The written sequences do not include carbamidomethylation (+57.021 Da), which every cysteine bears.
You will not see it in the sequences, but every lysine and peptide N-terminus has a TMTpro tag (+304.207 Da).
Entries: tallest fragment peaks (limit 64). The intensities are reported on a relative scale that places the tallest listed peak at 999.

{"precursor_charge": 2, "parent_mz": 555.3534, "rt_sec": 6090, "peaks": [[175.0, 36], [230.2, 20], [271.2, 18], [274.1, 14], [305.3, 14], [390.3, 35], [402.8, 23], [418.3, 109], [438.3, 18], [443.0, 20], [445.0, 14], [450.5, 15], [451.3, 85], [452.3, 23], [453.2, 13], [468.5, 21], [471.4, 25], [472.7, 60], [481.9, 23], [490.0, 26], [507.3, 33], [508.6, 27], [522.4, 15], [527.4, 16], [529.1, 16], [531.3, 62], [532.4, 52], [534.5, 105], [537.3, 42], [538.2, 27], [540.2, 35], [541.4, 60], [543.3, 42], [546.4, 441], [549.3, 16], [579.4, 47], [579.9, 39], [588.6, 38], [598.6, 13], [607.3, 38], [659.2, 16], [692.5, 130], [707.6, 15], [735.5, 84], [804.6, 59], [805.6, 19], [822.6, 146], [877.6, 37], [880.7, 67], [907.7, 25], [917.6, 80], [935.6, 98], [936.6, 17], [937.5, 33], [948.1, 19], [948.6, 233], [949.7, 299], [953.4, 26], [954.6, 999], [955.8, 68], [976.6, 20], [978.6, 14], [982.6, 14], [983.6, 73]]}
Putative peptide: LLGFSLR
Estimated confidence: 0.98
Next best: none
PTMs: only the fixed ones
Chemical formula: C46[13C]7H89N11[15N]2O12
Monoisotopic mass: 1108.6929 Da
Bond coverage: 6 of 6
Peak annotations:
546.4  parent-H2O++
822.6  b(5)
692.5  y(6)
418.3  b(1)
935.6  b(6)
735.5  b(4)
917.6  b(6)-H2O
531.3  b(2)
804.6  b(5)-H2O
579.4  y(5)
588.6  b(3)
175.0  y(1)
390.3  a(1)
907.7  a(6)
805.6  b(5)-H2O isotope
936.6  b(6) isotope

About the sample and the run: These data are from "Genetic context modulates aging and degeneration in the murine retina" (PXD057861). Sampled organism(s): Mus musculus. Half retinas extracted in methanol:acetonitrile:water, protein pellets resolubilized, reduced, alkylated, trypsin digested, C18 cleaned, TMTpro 16-plex labelled with pooled carrier; nanoLC 180 min on Orbitrap Eclipse with FAIMS, SPS MS3 real-time search, positive mode. Protease for the digest: trypsin. Mass spectrometer Orbitrap Eclipse, fragmentation CID. MS2 resolution: low (0.5 m/z tolerance).